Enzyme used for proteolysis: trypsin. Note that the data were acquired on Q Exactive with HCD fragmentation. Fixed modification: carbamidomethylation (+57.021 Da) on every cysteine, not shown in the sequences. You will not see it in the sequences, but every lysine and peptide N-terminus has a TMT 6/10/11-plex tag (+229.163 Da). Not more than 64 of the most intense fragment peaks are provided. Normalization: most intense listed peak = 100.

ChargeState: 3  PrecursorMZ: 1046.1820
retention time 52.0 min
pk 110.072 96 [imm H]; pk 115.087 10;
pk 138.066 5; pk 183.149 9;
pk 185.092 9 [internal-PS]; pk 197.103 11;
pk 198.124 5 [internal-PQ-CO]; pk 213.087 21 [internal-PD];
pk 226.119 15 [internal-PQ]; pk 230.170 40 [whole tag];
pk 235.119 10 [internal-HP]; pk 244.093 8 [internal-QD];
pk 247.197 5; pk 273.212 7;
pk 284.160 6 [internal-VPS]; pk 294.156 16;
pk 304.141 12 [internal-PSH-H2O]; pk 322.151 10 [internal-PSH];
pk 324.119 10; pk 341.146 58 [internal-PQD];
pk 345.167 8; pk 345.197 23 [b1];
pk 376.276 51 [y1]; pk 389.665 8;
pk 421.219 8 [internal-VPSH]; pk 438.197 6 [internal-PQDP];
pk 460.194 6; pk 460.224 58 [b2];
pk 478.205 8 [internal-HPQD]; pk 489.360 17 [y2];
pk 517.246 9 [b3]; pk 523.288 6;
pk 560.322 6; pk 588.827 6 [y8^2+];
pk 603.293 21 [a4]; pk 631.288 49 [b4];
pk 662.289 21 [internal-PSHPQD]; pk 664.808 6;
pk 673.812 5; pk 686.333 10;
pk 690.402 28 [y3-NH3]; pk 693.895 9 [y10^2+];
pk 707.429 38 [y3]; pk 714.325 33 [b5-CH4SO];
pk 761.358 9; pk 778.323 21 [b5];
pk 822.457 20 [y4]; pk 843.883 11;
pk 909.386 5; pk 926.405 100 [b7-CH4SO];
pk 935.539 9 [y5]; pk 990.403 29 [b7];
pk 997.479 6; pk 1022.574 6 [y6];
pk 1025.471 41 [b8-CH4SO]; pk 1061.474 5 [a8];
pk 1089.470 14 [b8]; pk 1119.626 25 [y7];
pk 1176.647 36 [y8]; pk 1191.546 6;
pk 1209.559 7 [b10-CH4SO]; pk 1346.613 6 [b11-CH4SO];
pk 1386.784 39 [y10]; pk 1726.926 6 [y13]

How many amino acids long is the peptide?
A total of 24 residues.

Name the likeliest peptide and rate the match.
{"DDGNM[Oxidation]PDVPSHPQDPLGPSLDW[Dioxidation]LK": "90%"}

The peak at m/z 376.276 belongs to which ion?
The ion observed at m/z 376.276 is y1. It represents the last residue (K), charge 1+.